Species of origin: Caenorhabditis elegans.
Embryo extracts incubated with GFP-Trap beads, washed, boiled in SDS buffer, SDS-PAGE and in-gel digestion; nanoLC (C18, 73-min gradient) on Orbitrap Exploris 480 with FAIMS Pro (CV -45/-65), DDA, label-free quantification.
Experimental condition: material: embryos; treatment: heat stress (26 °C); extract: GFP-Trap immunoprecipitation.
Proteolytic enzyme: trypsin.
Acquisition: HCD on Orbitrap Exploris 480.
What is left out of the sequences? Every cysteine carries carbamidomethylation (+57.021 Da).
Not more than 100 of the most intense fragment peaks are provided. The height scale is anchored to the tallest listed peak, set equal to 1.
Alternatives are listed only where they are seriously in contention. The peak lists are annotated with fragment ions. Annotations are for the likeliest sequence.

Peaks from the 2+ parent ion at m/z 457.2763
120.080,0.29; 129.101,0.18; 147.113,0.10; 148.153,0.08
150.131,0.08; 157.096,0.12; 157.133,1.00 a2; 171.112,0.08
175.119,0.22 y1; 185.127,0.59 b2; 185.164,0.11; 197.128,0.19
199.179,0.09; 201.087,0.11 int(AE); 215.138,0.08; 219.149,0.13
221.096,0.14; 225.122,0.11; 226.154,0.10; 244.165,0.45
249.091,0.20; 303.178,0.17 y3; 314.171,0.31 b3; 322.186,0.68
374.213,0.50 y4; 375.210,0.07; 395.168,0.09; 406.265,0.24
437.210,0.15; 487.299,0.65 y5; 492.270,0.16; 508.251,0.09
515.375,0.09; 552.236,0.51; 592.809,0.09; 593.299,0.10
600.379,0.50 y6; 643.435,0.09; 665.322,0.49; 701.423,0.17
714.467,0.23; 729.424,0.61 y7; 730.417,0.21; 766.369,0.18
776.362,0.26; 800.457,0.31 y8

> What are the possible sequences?
LAELLAAGR
Estimated confidence: 99%
Competing matches: none found

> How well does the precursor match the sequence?
theoretical_mz=457.2769; error=-1.3 ppm.